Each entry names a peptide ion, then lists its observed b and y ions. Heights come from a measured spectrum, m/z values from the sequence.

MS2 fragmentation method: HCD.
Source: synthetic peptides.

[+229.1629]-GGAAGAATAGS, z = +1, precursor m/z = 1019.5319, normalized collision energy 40
- 163.071;20 y2+
- 287.192;170 b1+
- 344.213;400 b2+
- 415.250;759 b3+
- 486.287;569 b4+
- 543.309;999 b5+
- 614.346;779 b6+
- 685.383;440 b7+
- 786.431;150 b8+
- 857.468;30 b9+

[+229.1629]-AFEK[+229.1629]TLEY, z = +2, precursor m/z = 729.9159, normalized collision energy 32
- 182.081;10 y1+
- 301.207;250 b1+
- 448.276;130 b2+
- 467.792;160 b4++
- 518.316;410 b5++
- 574.858;549 b6++
- 577.318;230 b3+
- 639.379;999 b7++
- 882.513;150 y5+
- 934.576;10 b4+
- 1011.556;70 y6+
- 1035.624;10 b5+
- 1148.708;10 b6+
- 1158.624;160 y7+

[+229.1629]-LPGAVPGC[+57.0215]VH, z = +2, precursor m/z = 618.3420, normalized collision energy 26
- 156.077;819 y1+
- 255.145;170 y2+
- 343.254;579 b1+
- 415.176;40 y3+
- 472.197;20 y4+
- 568.366;180 b4+
- 569.250;769 y5+
- 667.434;999 b5+
- 668.318;20 y6+
- 739.356;30 y7+
- 821.508;40 b7+
- 893.430;340 y9+
- 981.539;220 b8+
- 1080.607;410 b9+

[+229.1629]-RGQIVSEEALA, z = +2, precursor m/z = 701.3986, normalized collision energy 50
- 203.139;343 y2+
- 386.271;593 b1+
- 392.256;999 b5++
- 435.772;999 b6++
- 443.293;656 b2+
- 500.293;749 b7++
- 564.814;187 b8++
- 571.351;843 b3+
- 684.435;687 b4+
- 783.504;250 b5+
- 870.536;187 b6+
- 999.578;312 b7+
- 1128.621;125 b8+

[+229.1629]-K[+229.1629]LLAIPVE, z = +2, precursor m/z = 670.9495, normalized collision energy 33
- 247.129;60 y2+
- 344.182;500 y3+
- 442.820;579 b4++
- 457.266;30 y4+
- 499.362;999 b5++
- 547.889;70 b6++
- 587.428;30 b1+
- 597.423;210 b7++
- 700.512;20 b2+
- 813.596;40 b3+
- 884.633;190 b4+
- 997.717;290 b5+

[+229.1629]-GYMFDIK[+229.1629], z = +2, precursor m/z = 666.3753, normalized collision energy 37
- 287.192;290 b1+
- 376.276;559 y1+
- 450.255;390 b2+
- 489.360;999 y2+
- 581.295;290 b3+
- 604.387;180 y3+
- 728.364;130 b4+
- 751.455;160 y4+
- 843.391;819 b5+
- 882.496;100 y5+
- 956.475;90 b6+
- 1045.559;30 y6+

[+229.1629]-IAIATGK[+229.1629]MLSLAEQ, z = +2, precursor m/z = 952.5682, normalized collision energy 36
- 147.076;160 y1+
- 276.119;40 y2+
- 343.254;869 b1+
- 347.156;30 y3+
- 414.291;999 b2+
- 460.240;20 y4+
- 527.375;579 b3+
- 547.272;10 y5+
- 557.373;300 b7++
- 598.413;360 b4+
- 622.894;460 b8++
- 679.436;519 b9++
- 699.460;150 b5+
- 722.952;929 b10++
- 756.482;90 b6+
- 779.494;470 b11++
- 815.012;490 b12++
- 879.534;470 b13++
- 1113.740;50 b7+
- 1148.655;40 y8+
- 1205.676;80 y9+
- 1244.780;50 b8+
- 1306.724;110 y10+
- 1357.864;30 b9+
- 1377.761;150 y11+
- 1444.896;30 b10+
- 1490.845;40 y12+
- 1561.882;100 y13+
- 1758.060;10 b13+

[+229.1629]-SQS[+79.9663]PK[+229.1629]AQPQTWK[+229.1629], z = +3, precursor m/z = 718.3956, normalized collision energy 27
- 317.202;30 b1+
- 376.276;40 y1+
- 444.761;60 y5++
- 445.261;50 b2+
- 533.789;100 b5++
- 562.355;30 y2+
- 569.307;90 b6++
- 612.259;30 b3+
- 633.336;410 b7++
- 663.403;50 y3+
- 745.892;50 b9++
- 771.464;999 y9++
- 854.963;20 y10++
- 888.514;210 y5+
- 1016.573;30 y6+
- 1087.610;30 y7+

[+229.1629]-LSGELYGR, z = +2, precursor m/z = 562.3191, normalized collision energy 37
- 175.119;460 y1+
- 232.140;90 y2+
- 343.254;280 b1+
- 395.204;80 y3+
- 430.286;110 b2+
- 487.308;110 b3+
- 508.288;330 y4+
- 616.350;999 b4+
- 637.330;20 y5+
- 694.352;110 y6+
- 729.434;709 b5+
- 781.384;480 y7+
- 892.498;200 b6+
- 949.519;190 b7+

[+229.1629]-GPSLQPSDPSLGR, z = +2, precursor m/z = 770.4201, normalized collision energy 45
- 175.119;300 y1+
- 232.140;90 y2+
- 287.192;180 b1+
- 345.224;50 y3+
- 384.244;30 b2+
- 432.257;30 y4+
- 471.276;260 b3+
- 529.309;999 y5+
- 584.361;180 b4+
- 712.419;140 b5+
- 828.421;20 y8+
- 1011.531;30 b8+

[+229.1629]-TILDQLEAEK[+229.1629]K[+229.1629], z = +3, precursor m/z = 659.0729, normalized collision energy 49
- 331.218;999 b1+
- 367.270;80 y2++
- 376.276;430 y1+
- 444.302;559 b2+
- 467.310;80 y4++
- 531.832;20 y5++
- 557.386;240 b3+
- 588.374;30 y6++
- 652.403;20 y7++
- 672.413;689 b4+
- 709.916;20 y8++
- 733.534;80 y2+
- 800.472;280 b5+
- 862.576;40 y3+
- 913.556;60 b6+
- 933.613;70 y4+
- 1042.598;70 b7+
- 1062.656;50 y5+
- 1113.635;20 b8+
- 1175.740;20 y6+
- 1242.678;30 b9+

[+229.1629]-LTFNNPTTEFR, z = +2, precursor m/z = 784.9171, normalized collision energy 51
- 175.119;999 y1+
- 322.187;639 y2+
- 343.254;969 b1+
- 444.302;729 b2+
- 451.230;60 y3+
- 552.278;50 y4+
- 591.370;330 b3+
- 653.325;20 y5+
- 705.413;519 b4+
- 750.378;70 y6+
- 819.456;170 b5+

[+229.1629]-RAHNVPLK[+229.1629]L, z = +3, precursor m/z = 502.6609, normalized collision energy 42
- 132.102;10 y1+
- 193.639;60 b1++
- 229.158;20 b2++
- 297.687;220 b3++
- 350.252;60 y4++
- 354.709;999 b4++
- 386.271;160 b1+
- 404.243;200 b5++
- 452.769;140 b6++
- 457.308;70 b2+
- 489.360;559 y2+
- 509.311;60 b7++
- 594.367;90 b3+
- 602.444;280 y3+
- 699.497;759 y4+
- 708.410;230 b4+
- 798.565;40 y5+
- 807.479;60 b5+
- 912.608;10 y6+
- 1017.616;20 b7+